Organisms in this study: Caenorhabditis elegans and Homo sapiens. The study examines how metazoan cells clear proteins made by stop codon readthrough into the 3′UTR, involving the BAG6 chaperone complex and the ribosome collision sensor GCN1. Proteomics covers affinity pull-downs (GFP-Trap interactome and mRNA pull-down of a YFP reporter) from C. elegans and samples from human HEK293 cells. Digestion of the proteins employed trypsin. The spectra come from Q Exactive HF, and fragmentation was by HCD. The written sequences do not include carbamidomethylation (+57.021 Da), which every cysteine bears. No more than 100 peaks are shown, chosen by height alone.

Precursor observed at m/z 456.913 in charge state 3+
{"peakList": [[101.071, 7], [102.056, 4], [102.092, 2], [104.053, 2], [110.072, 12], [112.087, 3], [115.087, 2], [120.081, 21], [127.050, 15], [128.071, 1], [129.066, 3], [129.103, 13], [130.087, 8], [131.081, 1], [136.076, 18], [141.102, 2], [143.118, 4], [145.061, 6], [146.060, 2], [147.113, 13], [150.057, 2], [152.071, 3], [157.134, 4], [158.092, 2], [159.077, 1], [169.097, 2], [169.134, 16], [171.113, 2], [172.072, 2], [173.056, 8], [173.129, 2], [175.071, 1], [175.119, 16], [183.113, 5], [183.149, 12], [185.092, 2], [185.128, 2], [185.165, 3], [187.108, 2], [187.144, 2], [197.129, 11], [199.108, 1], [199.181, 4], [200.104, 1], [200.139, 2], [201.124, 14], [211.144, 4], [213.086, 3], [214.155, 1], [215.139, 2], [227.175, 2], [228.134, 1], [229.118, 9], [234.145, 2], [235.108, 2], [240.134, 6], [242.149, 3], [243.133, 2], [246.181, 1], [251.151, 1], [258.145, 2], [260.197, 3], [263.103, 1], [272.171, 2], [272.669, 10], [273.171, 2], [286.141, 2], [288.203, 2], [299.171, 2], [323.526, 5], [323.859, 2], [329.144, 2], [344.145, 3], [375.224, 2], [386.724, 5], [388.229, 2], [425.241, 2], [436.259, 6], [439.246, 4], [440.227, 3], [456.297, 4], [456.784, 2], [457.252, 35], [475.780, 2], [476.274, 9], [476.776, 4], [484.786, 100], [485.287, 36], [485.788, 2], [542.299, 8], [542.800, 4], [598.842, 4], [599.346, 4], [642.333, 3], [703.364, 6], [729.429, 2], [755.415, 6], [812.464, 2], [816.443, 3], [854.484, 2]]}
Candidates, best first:
  GDLDPVIDRVNR - 0.99
Modified residues: none
Cleavages seen: 8 of 11
Observed mass: 1367.717 Da
Order not shown by the fragments: G1-D2, I7-D8, V10-N11
Labelled peaks:
y8²⁺	484.79
y8²⁺ M+1	485.29
y1	175.12
y4²⁺	272.67
y8-NH3²⁺	476.27
y9²⁺	542.30
b2	173.06
y7²⁺	436.26
y6-NH3	755.42
a2	145.06
y6²⁺	386.72
y8-NH3²⁺ M+1	476.78
y9²⁺ M+1	542.80
y10²⁺ M+1	599.35
y10²⁺	598.84
immonium R-NH3	112.09
y5-NH3	642.33
DLD internal	344.15
b3	286.14
y1-NH3	158.09
a3	258.15
y7-NH3	854.48
LDPV internal	425.24
y8-H2O²⁺	475.78
y4²⁺ M+1	273.17
y3	388.23
y8²⁺ M+2	485.79